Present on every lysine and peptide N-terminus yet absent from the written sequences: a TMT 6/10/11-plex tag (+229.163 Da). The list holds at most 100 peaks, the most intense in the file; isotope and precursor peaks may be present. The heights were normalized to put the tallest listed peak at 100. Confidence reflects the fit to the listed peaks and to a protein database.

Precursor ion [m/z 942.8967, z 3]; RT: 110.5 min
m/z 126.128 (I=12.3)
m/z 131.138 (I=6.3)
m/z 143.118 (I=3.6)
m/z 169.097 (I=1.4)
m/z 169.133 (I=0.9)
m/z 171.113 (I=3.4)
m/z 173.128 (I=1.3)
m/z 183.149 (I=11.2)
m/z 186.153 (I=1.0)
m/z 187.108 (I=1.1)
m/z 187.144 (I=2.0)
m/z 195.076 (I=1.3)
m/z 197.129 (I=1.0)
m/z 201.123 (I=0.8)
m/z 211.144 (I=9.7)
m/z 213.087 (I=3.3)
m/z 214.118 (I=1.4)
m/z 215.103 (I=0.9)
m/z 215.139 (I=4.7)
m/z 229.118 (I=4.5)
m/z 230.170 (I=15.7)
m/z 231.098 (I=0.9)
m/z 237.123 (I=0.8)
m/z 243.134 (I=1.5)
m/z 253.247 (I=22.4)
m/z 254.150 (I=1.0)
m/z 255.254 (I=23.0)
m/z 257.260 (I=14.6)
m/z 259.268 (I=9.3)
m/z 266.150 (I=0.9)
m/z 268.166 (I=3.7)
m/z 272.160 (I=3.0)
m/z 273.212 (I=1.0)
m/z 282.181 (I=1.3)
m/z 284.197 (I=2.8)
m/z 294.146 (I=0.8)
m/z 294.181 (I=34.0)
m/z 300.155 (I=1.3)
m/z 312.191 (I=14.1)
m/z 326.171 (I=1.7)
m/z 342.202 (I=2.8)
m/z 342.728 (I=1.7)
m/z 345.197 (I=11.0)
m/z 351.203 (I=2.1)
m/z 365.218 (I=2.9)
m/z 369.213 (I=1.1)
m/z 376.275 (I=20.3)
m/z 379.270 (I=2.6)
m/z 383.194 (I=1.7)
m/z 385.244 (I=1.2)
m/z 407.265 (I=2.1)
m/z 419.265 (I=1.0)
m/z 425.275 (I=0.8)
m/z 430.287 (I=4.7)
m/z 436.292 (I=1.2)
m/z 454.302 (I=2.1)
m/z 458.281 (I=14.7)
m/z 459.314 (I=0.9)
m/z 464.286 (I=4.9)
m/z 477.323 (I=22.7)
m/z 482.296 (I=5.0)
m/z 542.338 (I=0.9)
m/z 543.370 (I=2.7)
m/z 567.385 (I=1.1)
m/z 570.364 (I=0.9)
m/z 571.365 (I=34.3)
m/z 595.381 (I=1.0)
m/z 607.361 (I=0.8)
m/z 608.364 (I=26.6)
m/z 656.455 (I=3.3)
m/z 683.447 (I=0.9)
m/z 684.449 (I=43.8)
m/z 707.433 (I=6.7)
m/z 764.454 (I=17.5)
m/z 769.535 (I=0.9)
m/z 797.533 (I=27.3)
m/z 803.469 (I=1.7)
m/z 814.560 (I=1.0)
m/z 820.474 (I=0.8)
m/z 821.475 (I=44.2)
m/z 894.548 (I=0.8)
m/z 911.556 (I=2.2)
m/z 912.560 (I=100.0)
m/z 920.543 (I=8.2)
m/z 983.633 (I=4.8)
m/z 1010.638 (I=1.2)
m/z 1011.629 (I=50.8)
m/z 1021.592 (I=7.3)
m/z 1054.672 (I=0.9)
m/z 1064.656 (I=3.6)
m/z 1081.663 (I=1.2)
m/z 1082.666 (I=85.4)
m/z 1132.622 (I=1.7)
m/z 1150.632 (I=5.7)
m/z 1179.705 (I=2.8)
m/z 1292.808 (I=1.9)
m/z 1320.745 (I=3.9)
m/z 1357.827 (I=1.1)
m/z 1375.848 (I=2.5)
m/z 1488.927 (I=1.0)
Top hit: DILLLDVAPLTLGIETVGGVMTK (confident)
Mods: only the fixed ones
Matched intensity: 86%
Cleavages seen: 19 of 22
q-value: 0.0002
Measured neutral mass: 2825.668 Da
Order not shown by the fragments: P9-L10, T11-L12, G13-I14
Peaks accounted for:
mz,ion
126.128,tag reporter
131.138,tag reporter
143.118,internal-VA-CO
169.097,internal-AP
171.113,internal-VA
173.128,internal-TV-CO
183.149,internal-PL-CO
187.108,internal-DV-CO
187.144,internal-LT-CO
197.129,internal-LT-H2O
201.123,internal-TV
211.144,internal-PL
213.087,internal-ET-H2O
214.118,internal-VGG
215.103,internal-DV
215.139,internal-LT
229.118,internal-LD
230.170,whole tag
231.098,internal-ET
243.134,internal-IE
254.150,internal-TLG-H2O
268.166,internal-VAP
272.160,internal-TLG
282.181,internal-APL
284.197,internal-LGI
294.181,internal-PLT-H2O
300.155,internal-GIE
312.191,internal-PLT
342.202,internal-LLD
345.197,b(1)+
376.275,y(1)+
383.194,internal-DVAP
385.244,internal-LTLG
425.275,internal-PLTL
430.287,a(2)+
458.281,b(2)+
459.314,y(2)-H2O+
477.323,y(2)+
482.296,internal-PLTLG
543.370,a(3)+
571.365,b(3)+
595.381,internal-PLTLGI
608.364,y(3)+
656.455,a(4)+
684.449,b(4)+
707.433,y(4)+
764.454,y(5)+
769.535,a(5)+
797.533,b(5)+
803.469,y(6)-H2O+
821.475,y(6)+
894.548,b(6)-H2O+
912.560,b(6)+
920.543,y(7)+
983.633,a(7)+
1011.629,b(7)+
1021.592,y(8)+
1054.672,a(8)+
1064.656,b(8)-H2O+
1082.666,b(8)+
1132.622,y(9)-H2O+
1150.632,y(9)+
1292.808,b(10)+
1320.745,y(11)+
1375.848,b(11)-H2O+
1488.927,b(12)-H2O+

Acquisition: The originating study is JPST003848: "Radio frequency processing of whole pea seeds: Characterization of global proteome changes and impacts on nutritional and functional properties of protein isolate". Material from Lathyrus oleraceus subsp. oleraceus was analysed. The sample was digested using trypsin. Mass spectrometer: Q Exactive.